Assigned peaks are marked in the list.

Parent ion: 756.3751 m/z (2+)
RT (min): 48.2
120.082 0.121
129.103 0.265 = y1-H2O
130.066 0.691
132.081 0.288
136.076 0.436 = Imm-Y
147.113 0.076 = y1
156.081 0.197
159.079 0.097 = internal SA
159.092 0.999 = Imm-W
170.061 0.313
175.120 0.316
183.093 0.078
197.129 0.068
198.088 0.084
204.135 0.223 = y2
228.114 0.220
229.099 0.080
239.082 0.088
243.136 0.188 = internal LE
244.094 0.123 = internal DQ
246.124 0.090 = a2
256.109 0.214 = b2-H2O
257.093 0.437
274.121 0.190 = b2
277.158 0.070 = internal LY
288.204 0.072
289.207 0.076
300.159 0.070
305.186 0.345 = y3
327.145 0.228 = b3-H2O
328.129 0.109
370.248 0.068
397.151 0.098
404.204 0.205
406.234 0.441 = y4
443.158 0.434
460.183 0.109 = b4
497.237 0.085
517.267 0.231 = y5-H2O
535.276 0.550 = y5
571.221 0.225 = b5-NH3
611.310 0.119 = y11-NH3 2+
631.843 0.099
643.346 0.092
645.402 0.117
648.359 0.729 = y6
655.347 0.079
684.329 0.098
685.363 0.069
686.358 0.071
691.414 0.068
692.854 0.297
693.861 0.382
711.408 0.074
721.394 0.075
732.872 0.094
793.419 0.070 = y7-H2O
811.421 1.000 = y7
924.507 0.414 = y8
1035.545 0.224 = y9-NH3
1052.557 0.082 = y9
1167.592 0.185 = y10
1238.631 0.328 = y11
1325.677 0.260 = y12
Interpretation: WSADQLYLETTGK (very high)
Mods: none
Molecular formula: C68H102N16O23
Error: +3.5 ppm
Share of listed intensity explained: 59%
From protein: 2-phosphoxylose phosphatase 1 (PXYLP1, Q8TE99)
Location: 195-207
Neutral mass: 1510.736 Da
Stretches of unproven order: none

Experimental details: The sample analysed here came from Homo sapiens. The spectra were recorded with HCD fragmentation.